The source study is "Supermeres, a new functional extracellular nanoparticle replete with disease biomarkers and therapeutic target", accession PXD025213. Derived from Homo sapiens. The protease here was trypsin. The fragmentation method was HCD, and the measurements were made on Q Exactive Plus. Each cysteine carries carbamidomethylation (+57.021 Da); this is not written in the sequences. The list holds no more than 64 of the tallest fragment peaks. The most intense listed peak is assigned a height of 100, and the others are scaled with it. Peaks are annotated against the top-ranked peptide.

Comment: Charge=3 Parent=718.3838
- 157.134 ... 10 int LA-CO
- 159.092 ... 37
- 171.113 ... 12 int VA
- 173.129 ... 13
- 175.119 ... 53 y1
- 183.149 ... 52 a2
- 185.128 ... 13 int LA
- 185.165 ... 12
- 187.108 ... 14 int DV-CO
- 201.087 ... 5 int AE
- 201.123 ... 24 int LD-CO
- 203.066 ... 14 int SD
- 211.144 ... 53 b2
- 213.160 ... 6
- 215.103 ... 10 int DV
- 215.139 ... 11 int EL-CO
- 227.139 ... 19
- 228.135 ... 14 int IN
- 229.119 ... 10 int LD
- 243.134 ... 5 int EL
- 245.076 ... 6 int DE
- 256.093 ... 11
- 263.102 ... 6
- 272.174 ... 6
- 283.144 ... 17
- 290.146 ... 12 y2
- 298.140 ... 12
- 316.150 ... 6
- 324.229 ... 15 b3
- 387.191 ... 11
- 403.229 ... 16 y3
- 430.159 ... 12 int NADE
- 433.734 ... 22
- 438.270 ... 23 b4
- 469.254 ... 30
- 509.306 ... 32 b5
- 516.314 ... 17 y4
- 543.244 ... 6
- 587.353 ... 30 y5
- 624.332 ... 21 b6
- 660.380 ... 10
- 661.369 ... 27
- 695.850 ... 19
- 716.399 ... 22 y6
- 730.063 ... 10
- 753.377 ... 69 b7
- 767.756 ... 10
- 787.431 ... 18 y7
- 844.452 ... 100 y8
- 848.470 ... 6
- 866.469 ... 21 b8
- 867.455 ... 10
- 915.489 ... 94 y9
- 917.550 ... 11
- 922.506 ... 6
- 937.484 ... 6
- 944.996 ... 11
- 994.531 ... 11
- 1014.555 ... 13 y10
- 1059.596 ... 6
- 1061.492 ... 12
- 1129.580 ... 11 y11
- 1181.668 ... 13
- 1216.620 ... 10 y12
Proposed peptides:
1) [Delta:H(2)C(2)]-ALINADELASDVAGAEALLDR: probable
Mods: an acetaldehyde adduct on the N-terminus | Theoretical neutral mass: 2152.1012 Da | Mass error: +13.2 ppm | Backbone bonds with an ion: 19 of 20 | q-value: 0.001 | Protein match: Spectrin alpha chain, non-erythrocytic 1 (SPTAN1, Q13813) | Protein positions: 382-402 | Species: Homo sapiens | Precursor neutral mass: 2152.130 Da